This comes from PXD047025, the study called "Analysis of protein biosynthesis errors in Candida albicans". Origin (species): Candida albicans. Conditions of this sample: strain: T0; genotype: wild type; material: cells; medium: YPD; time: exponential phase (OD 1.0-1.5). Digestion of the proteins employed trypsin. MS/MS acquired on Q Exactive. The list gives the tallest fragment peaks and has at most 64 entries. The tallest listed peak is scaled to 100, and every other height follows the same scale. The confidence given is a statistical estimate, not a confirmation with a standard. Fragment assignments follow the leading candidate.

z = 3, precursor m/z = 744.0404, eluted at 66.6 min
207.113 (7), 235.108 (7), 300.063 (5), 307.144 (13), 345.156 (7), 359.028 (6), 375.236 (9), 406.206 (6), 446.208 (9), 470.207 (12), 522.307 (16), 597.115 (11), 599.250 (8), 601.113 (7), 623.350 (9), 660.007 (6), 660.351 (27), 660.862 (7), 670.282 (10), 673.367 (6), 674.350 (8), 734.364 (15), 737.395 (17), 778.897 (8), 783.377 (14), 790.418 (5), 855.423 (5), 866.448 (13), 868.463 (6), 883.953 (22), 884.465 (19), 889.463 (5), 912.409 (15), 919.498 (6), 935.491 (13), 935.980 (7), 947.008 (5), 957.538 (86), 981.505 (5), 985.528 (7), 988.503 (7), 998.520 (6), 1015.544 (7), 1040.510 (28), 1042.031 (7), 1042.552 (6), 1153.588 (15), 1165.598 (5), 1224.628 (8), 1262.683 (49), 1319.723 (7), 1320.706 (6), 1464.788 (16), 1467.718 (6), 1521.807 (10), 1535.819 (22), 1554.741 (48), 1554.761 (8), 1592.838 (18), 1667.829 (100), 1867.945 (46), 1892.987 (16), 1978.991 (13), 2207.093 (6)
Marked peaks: y2 (307.144) | y3 (470.207) | y4 (599.250) | y5 (670.282) | y6 (783.377) | y7 (912.409) | y8 (1040.510) | y9 (1153.588) | y10 (1224.628) | y12 (1467.718) | y12^2 (734.364) | y13 (1554.741) | y14 (1667.829) | y15^2 (883.953) | y16 (1867.945) | y17^2 (998.520) | y18^2 (1042.031) | b2 (235.108) | y17-NH3 (1978.991) | b3-H2O (345.156) | b4-H2O (446.208) | a2 (207.113)
Proposed peptide: FSQTVLSNEAIKELAEYC[+57.0215]K, almost certain, 99%
Formula: C98H156N24O33S
Monoisotopic mass: 2229.0987 Da
Explained intensity: 45%
Bonds covered: 16 of 18
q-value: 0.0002
Observed mass: 2229.099 Da
Stretches of unproven order: N8-E9, C18-K19